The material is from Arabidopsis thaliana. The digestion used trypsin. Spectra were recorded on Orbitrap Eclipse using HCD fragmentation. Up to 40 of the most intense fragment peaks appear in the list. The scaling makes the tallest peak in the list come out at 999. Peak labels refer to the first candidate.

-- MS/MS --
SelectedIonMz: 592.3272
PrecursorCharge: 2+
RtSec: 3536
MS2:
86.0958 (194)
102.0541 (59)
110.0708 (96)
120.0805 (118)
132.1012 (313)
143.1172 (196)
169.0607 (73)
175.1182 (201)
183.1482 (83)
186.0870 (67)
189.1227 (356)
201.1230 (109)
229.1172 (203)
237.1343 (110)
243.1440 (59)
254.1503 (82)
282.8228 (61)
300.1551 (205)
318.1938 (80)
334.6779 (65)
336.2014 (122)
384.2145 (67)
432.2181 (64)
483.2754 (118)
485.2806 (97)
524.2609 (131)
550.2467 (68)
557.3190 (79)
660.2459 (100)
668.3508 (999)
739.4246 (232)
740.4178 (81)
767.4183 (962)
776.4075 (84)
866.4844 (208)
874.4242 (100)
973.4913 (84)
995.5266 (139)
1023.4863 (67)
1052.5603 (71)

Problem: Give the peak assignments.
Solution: 132.1012 y1+ +L; 189.1227 y2+ +G; 237.1343 b2+ +HV; 336.2014 b3+ +V; 483.2754 b4+ +F; 668.3508 b6+ +GQ; 334.6779 b6++; 767.4183 b7+ +V; 384.2145 b7++; 866.4844 b8+ +V; 995.5266 b9+ +E; 1052.5603 b10+ +G; 300.1551 y3-H2O+; 318.1938 b3-H2O+; 739.4246 a7+; 186.0870 int(GQ); 201.1230 int(VE-CO); 229.1172 int(VE); 86.0958 immonium L/I; 102.0541 immonium E; 110.0708 immonium H; 120.0805 immonium F

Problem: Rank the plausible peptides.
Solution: HVVFGQVVEGL (0.99)